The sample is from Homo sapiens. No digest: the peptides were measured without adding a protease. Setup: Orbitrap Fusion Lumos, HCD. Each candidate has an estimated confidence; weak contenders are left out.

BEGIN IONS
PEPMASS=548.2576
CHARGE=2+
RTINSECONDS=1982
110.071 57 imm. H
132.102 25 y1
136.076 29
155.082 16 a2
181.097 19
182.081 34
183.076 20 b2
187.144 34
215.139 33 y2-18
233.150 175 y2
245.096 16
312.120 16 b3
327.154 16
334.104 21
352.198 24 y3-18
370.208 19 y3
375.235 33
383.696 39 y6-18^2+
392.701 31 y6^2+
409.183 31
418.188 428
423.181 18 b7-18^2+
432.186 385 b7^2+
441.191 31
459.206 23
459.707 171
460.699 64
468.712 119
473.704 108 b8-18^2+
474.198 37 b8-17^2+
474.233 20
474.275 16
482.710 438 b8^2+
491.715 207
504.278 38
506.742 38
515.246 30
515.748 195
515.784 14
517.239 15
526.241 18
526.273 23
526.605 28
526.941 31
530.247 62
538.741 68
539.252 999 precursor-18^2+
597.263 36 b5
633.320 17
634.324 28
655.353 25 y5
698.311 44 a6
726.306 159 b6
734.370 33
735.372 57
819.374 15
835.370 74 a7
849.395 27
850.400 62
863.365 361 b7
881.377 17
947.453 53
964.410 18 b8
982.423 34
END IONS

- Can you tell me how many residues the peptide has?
  Its length is 9 residues.

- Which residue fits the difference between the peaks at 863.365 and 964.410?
  Measured gap 101.045 versus residue mass 101.048: a match to threonine (T).

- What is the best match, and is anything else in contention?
  [Gln->pyro-Glu]-QAEEREHTL
Probability: 0.99
Alternative assignments: none
Probable second peptide in the scan: M[Oxidation]PDTEESRL [z=2] - b2 245.096, y3 375.235, y4 504.278, y5 633.320, y6 734.370, y7 849.395